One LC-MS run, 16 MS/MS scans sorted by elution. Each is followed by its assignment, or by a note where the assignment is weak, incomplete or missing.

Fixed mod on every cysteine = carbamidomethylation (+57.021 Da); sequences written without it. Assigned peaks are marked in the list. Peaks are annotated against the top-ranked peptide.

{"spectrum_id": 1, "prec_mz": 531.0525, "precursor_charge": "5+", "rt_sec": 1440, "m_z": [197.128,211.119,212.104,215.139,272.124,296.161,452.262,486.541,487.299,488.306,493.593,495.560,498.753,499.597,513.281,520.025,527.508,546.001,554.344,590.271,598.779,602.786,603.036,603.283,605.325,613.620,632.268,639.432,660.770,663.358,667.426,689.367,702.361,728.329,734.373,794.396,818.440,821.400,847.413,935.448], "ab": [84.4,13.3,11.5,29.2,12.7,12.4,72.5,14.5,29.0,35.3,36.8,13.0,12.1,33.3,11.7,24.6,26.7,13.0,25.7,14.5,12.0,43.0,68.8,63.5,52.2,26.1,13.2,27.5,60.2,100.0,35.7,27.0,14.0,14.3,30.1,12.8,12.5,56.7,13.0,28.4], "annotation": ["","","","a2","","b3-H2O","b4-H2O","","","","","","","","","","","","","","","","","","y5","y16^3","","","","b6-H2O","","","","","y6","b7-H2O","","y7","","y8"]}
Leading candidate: EIARPNMAERETETSNSESKQDK at M+1 (prob. 0.50); alternatively EIARPNMAERETETSN[Deamidated]SESKQDK (prob. 0.10)

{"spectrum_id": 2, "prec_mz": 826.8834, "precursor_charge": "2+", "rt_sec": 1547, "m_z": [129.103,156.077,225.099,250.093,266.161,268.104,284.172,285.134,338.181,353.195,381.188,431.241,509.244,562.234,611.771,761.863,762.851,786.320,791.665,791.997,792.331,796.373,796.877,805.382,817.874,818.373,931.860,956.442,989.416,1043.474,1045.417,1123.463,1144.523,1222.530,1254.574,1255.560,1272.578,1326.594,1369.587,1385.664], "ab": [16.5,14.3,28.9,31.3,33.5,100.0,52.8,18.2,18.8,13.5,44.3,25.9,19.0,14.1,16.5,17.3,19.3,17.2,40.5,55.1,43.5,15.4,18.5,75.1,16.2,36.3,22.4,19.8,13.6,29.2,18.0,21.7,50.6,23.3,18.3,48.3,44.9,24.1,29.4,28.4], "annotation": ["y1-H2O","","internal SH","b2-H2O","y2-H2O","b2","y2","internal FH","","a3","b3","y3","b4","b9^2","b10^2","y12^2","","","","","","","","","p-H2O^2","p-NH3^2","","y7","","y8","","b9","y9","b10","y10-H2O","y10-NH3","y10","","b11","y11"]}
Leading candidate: [Carbamyl]-SHIQTSHCEVFHK (prob. 0.99)
Chemical formula: C70H105N23O22S; Source protein: Zinc finger protein 687 (ZNF687, Q8N1G0); Protein positions: 781-793; Species: Homo sapiens

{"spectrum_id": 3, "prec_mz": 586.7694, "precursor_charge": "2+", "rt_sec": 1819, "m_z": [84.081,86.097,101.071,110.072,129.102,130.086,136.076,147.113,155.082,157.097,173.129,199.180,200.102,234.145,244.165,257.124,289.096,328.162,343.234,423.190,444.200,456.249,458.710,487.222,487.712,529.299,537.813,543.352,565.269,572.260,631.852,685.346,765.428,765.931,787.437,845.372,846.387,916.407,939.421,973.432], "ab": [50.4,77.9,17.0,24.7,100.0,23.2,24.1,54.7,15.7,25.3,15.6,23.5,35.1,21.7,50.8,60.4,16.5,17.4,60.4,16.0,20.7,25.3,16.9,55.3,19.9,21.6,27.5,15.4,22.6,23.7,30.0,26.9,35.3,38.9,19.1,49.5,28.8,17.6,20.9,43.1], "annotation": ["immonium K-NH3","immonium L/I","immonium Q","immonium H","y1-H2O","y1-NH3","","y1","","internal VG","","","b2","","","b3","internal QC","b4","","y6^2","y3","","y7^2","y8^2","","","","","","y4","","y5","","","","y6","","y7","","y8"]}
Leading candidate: [Carbamyl]-GVGACIQCHK (prob. 0.99)
Chemical formula: C46H77N17O15S2; Source protein: Bromodomain-containing protein 1 (BRD1, O95696); Protein positions: 334-343; Species: Homo sapiens

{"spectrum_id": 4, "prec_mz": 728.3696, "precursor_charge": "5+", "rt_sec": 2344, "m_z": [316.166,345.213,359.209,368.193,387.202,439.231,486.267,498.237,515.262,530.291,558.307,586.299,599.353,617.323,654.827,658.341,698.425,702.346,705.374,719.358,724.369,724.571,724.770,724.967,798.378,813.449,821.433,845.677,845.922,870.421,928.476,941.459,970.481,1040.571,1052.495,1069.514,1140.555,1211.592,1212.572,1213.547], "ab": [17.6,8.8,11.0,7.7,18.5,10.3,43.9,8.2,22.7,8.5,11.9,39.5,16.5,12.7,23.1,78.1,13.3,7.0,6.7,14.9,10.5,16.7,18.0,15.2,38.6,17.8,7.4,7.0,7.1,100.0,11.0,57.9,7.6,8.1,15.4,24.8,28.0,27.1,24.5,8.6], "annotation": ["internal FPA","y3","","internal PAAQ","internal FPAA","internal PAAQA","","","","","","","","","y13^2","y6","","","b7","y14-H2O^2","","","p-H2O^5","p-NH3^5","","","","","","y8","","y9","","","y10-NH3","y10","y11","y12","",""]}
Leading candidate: [Acetyl]-QHAALAAQSKSSEDIIKFSKFPAAQAPDPSETPK (prob. 0.90)
Chemical formula: C161H253N43O53; Source protein: Actin-binding LIM protein 1 (ABLIM1, O14639); Protein positions: 530-563; Species: Homo sapiens

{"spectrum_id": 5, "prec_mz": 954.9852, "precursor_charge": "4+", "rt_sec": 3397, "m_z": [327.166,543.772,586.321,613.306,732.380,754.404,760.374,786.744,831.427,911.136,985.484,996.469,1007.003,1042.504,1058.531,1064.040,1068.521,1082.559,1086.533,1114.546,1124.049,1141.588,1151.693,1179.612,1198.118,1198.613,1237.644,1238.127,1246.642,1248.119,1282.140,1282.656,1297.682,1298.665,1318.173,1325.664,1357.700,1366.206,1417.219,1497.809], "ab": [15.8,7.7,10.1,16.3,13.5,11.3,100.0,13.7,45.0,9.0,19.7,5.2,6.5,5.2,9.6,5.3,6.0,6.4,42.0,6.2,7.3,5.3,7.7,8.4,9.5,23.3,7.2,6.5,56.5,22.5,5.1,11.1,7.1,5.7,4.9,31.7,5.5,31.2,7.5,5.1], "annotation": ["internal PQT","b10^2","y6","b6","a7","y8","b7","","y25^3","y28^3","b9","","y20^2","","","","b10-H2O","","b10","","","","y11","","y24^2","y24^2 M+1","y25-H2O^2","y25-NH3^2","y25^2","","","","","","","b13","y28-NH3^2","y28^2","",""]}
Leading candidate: [Carbamyl]-GRTPSAFPQTPAAPPATLGEGSADTEDRKLPAPGADVK (prob. 0.90)
Chemical formula: C164H262N48O57; Source protein: Histone-lysine N-methyltransferase EHMT1 (EHMT1, Q9H9B1); Protein positions: 162-199; Species: Homo sapiens

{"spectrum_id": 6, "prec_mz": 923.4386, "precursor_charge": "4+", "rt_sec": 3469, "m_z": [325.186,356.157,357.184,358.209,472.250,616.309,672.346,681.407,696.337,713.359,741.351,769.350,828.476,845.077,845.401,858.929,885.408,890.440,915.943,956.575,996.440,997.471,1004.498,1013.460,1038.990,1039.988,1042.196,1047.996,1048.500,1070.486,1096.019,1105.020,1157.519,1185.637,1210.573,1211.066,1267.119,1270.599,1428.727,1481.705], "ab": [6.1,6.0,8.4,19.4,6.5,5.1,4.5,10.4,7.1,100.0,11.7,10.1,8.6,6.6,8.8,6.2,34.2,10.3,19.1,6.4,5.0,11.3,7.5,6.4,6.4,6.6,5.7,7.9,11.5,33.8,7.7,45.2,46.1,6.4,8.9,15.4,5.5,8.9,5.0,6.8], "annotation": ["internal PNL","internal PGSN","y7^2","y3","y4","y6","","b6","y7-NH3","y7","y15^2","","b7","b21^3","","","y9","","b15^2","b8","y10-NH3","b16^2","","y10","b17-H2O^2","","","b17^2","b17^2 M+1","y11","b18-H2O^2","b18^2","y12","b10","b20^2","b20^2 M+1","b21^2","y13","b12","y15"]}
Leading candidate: PTRLNVFKNDQDTWDYTNPNLSGQGDPGSNPNK at M+1 (prob. 0.90)
Chemical formula: C158H237N47O56; Source protein: Heterogeneous nuclear ribonucleoprotein L (HNRNPL, P14866); Protein positions: 270-302; Species: Homo sapiens

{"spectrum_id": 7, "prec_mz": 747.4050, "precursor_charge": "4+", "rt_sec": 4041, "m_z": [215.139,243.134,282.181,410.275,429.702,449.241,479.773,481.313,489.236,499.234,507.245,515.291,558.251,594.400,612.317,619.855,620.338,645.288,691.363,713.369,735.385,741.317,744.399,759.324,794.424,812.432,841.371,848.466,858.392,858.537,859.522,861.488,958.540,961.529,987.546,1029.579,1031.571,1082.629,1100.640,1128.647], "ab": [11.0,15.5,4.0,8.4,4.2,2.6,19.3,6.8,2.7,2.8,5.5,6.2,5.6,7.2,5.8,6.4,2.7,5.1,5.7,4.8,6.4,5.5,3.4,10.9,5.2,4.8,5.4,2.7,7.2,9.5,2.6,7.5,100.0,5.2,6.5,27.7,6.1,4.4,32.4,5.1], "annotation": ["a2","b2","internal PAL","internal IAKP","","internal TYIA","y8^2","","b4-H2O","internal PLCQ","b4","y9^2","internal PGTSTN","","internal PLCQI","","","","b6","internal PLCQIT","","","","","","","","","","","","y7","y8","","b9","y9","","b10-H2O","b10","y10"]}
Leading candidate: IETYIAKPALPGTSTNSNVAPLCQITVK (prob. 0.90)
Chemical formula: C132H220N34O42S; Source protein: Zinc finger and BTB domain-containing protein 38 (ZBTB38, Q8NAP3); Protein positions: 815-842; Species: Homo sapiens

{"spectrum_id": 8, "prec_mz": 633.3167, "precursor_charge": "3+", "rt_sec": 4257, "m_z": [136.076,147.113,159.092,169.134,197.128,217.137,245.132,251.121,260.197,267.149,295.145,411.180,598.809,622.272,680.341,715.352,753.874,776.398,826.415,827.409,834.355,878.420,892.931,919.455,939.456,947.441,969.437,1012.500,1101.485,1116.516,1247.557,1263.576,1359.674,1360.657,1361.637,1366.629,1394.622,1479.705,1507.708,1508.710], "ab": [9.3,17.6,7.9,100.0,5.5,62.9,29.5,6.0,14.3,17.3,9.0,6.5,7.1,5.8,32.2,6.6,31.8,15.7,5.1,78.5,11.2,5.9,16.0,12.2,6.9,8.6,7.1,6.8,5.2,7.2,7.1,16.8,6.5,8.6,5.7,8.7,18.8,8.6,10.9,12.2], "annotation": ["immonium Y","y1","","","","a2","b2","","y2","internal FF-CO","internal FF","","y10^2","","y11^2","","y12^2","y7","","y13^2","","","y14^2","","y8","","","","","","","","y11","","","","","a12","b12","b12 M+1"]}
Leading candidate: LMFFYTRYPSSNMLK (prob. 0.99)
Chemical formula: C89H132N20O22S2; Source protein: Prospero homeobox protein 1 (PROX1, Q92786); Protein positions: 590-604; Species: Homo sapiens

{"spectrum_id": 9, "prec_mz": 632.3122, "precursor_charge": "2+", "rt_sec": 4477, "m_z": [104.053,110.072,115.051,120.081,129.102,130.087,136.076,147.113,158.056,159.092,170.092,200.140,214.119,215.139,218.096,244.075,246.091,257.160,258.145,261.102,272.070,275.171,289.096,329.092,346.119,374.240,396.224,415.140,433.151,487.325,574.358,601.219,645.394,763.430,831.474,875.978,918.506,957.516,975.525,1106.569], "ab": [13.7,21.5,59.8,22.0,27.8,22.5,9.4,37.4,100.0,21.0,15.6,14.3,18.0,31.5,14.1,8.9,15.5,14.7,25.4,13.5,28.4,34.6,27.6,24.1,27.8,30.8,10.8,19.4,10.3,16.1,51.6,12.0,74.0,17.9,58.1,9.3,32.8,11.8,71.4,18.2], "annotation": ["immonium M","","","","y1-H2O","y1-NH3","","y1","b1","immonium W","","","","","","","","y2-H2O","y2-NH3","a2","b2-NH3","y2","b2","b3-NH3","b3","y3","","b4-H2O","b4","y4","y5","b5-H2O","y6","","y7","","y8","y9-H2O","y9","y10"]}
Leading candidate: [Carbamyl]-NMGSWASLVQK (prob. 0.99)
Chemical formula: C54H86N16O17S; Source protein: Bromodomain-containing protein 4 (BRD4, O60885); Protein positions: 1198-1208; Species: Homo sapiens

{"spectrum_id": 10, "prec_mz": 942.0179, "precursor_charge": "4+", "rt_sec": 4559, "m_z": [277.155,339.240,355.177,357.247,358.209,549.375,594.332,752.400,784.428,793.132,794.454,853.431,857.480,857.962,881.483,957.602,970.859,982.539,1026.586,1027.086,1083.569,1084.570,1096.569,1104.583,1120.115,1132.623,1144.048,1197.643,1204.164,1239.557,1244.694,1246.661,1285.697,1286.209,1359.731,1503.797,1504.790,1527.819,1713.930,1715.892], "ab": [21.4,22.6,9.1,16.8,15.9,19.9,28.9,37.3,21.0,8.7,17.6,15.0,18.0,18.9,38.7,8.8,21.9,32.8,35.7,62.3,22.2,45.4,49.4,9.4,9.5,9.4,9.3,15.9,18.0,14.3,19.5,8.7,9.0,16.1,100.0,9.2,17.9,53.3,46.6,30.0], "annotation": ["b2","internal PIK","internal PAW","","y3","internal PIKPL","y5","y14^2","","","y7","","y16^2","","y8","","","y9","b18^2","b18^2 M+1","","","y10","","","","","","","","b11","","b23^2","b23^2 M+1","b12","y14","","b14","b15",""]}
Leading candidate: LYALDVRVNSLDPAWPIKPLPPNVNTSSIHVNPK (prob. 0.90)
Chemical formula: C173H274N46O48; Source protein: Pre-mRNA cleavage complex 2 protein Pcf11 (PCF11, O94913); Protein positions: 131-164; Species: Homo sapiens

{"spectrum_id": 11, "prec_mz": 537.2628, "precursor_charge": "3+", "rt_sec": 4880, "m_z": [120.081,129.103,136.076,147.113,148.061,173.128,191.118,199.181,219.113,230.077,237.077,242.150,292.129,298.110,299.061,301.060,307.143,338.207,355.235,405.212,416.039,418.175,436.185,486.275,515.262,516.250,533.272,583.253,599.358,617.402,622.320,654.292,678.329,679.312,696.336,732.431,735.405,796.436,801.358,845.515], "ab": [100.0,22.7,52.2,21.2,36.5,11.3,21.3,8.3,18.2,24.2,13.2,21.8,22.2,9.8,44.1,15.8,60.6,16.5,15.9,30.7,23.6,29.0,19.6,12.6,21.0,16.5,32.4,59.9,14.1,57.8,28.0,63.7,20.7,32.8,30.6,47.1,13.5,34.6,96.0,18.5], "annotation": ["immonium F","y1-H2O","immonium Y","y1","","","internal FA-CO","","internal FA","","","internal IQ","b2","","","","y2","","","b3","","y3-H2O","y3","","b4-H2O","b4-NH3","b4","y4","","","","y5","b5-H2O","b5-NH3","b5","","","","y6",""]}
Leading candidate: QYIQYLFAFECK (prob. 0.99)
Chemical formula: C77H108N16O20S; Source protein: AT-rich interactive domain-containing protein 1B (ARID1B, Q8NFD5); Protein positions: 1214-1225; Species: Homo sapiens

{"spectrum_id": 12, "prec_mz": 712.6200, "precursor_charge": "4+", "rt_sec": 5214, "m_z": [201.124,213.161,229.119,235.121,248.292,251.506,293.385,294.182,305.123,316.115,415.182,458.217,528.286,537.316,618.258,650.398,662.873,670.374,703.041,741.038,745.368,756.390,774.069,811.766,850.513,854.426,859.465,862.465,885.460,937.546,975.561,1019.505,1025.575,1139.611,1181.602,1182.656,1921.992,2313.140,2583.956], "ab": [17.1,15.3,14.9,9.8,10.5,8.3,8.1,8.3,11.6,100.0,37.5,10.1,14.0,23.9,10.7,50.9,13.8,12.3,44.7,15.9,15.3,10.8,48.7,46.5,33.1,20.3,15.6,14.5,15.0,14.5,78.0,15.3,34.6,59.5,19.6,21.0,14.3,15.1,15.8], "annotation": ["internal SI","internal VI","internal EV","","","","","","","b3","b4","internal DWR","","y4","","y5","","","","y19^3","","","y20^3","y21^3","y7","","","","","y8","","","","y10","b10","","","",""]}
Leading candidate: DAEVIVDWRPLDDALDSSSILYARK (prob. 0.90)
Chemical formula: C126H199N33O42; Source protein: TBC1 domain family member 15 (TBC1D15, Q8TC07); Protein positions: 44-68; Species: Homo sapiens

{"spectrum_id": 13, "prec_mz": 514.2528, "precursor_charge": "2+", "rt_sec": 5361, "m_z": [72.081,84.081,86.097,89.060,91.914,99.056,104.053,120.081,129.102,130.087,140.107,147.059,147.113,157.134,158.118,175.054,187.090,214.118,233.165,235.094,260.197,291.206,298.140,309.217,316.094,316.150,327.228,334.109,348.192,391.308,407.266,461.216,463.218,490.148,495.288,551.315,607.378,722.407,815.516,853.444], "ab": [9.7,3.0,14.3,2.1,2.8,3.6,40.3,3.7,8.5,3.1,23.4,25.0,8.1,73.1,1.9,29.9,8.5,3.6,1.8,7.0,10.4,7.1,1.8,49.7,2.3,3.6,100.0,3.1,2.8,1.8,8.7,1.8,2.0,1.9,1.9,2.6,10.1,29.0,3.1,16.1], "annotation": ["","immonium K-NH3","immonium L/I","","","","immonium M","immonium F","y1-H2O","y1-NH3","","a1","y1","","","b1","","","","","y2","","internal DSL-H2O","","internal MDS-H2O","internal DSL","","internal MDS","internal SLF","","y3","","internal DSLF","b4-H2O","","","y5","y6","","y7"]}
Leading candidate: [Carbamyl]-MMDSLFLK (prob. 0.99)
Chemical formula: C45H74N10O13S2; Source protein: U3 small nucleolar ribonucleoprotein protein MPP10 (MPHOSPH10, O00566); Protein positions: 499-506; Species: Homo sapiens

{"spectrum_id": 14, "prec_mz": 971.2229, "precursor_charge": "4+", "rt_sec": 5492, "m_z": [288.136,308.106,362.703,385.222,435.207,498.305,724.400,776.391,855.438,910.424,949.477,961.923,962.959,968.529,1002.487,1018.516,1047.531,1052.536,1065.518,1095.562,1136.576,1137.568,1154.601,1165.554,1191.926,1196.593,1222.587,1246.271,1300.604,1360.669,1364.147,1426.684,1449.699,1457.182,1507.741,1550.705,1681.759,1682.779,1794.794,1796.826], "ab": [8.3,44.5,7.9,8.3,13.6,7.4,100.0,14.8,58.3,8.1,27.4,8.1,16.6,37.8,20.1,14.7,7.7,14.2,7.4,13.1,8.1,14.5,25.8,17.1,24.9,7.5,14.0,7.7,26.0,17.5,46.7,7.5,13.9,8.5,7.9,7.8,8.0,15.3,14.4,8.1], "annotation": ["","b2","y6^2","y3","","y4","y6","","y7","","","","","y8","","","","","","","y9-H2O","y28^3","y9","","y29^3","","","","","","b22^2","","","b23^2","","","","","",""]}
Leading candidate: FCYQETPGPREALSRLQELCYQWLMPELHTK at M+1 (prob. 0.90)
Chemical formula: C173H262N46O50S3; Source protein: Zinc finger protein 397 (ZNF397, Q8NF99); Protein positions: 56-86; Species: Homo sapiens

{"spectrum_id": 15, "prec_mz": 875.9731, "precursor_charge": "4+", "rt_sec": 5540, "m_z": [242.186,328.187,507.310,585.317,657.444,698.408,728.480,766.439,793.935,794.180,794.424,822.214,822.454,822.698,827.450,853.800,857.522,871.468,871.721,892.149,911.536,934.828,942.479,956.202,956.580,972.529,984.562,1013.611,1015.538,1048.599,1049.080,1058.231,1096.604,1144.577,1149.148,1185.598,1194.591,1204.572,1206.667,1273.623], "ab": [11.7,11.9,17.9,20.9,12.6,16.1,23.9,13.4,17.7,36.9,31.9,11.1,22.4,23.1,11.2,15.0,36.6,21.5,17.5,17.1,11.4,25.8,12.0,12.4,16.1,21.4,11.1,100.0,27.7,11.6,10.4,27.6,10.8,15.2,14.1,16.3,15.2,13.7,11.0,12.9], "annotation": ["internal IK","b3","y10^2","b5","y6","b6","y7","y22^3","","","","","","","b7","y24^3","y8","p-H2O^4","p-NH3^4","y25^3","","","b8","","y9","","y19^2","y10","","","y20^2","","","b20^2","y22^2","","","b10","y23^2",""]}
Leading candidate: DVIKEIEDFDSLEALRLEGN[Deamidated]TVGVEAARVIAK (prob. 0.80); alternatively DVIKEIEDFDSLEALRLEGNTVGVEAARVIAK at M+1 (prob. 0.05)
The 1 Da shift has two readings: isotope or deamidation.
Source protein: Ran GTPase-activating protein 1 (RANGAP1, P46060); Protein positions: 40-71; Species: Homo sapiens

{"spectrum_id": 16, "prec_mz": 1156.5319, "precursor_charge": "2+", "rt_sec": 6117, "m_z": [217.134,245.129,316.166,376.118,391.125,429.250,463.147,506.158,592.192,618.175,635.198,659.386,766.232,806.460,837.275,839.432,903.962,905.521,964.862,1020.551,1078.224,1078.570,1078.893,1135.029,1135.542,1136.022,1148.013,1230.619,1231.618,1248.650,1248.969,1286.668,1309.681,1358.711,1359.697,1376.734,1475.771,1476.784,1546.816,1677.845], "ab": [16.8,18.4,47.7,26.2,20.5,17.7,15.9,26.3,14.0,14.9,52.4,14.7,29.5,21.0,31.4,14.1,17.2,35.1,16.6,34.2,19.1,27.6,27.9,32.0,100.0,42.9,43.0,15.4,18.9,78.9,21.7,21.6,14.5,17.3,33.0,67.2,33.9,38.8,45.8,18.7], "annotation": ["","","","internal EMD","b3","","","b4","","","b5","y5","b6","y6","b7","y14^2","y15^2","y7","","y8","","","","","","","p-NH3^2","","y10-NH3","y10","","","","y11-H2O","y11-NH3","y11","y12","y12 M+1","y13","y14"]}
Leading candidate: [Carbamyl]-SEMDEMAVQLDDVFRQLDK (prob. 0.99)
Chemical formula: C96H154N26O36S2; Source protein: MORC family CW-type zinc finger protein 3 (MORC3, Q14149); Protein positions: 807-825; Species: Homo sapiens

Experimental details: Sample origin: Homo sapiens. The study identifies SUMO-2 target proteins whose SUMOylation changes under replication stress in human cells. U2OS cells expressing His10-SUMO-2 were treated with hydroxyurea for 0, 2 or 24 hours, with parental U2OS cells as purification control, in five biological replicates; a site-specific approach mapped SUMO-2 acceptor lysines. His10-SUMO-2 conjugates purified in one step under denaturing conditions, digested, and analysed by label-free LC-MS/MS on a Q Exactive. Sample details: strain: U2OS; treatment: untreated; time: 0 h; extract: His10-SUMO-2 conjugate purification (denaturing). Enzyme: trypsin. The method of fragmentation was HCD.